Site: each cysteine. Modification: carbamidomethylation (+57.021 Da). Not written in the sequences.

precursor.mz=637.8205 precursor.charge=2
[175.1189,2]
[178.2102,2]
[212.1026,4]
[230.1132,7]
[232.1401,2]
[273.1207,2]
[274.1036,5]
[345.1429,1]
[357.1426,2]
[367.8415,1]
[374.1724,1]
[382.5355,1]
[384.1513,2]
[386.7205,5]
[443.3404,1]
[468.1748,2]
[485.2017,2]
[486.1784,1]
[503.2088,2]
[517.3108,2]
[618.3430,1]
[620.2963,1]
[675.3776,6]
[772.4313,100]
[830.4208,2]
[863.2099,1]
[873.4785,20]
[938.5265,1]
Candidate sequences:
1. GDTQTPGTATIGR (99%)
PTMs: none | Chemical formula: C51H87N17O21 | Theoretical neutral mass: 1273.6262 Da | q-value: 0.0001 | Species: Trichoplusia ni | Precursor neutral mass: 1273.626 Da
Ions assigned: 175.1189 is y1 | 212.1026 is int. TQ-H2O | 230.1132 is int. TQ | 232.1401 is y2 | 274.1036 is b3 | 345.1429 is int. DTQ | 384.1513 is b4-H2O | 386.7205 is y8²⁺ | 485.2017 is b5-H2O | 486.1784 is b5-NH3 | 503.2088 is b5 | 517.3108 is y5 | 675.3776 is y7 | 772.4313 is y8 | 873.4785 is y9

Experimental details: Species in the dataset: Spodoptera frugiperda and Trichoplusia ni. The protease here was trypsin. Note that fragments of known charge are reported as if singly charged.